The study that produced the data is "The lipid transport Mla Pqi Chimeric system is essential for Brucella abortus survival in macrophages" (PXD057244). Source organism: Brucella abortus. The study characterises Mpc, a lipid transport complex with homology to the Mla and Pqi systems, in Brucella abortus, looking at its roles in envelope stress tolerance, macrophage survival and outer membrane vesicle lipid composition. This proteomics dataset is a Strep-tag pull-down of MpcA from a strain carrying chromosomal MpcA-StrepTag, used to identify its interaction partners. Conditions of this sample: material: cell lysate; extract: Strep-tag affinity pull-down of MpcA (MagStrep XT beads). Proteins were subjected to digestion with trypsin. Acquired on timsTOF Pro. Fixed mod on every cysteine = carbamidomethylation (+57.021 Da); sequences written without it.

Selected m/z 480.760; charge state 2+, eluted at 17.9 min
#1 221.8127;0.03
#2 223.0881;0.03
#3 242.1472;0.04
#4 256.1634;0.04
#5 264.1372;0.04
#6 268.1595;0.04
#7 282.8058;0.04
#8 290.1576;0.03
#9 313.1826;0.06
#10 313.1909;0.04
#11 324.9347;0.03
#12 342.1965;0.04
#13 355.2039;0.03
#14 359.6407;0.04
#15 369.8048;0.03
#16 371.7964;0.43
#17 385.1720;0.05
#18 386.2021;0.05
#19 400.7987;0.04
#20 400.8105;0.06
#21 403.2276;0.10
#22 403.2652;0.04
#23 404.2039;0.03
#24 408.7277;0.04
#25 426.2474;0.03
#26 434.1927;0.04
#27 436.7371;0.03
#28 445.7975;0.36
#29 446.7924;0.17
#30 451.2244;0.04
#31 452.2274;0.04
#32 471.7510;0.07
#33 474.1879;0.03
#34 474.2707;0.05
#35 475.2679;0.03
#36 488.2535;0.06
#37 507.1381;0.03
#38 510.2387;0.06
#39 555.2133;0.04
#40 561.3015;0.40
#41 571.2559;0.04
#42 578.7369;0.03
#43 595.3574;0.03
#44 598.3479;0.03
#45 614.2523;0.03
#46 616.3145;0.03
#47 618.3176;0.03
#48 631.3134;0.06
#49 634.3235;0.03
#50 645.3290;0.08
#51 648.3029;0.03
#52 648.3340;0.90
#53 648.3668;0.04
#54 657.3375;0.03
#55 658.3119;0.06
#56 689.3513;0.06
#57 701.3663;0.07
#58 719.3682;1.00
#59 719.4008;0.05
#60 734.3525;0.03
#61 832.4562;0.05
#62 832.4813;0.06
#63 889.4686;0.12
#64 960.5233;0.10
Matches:
#1 AGLASSAIDR | 0.99
Intensity explained: 50%
Bond coverage: 7 of 9
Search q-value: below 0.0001
Source protein: Heat shock protein, Hsp70 family (BruAb1_0402, Q57EY5)
Position in protein: 376-385
Protein's organism: Brucella abortus
Precursor neutral mass: 959.505 Da
Stretches of unproven order: I8-R10
What each peak is: 719.3682 y7, 648.3340 y6, 561.3015 y5, 889.4686 y9, 403.2276 y3, 471.7510 parent-H2O^2+, 701.3663 y7-H2O, 631.3134 y6-NH3, 832.4562 y8, 386.2021 y3-NH3, 474.2707 y4, 242.1472 b3, 313.1909 b4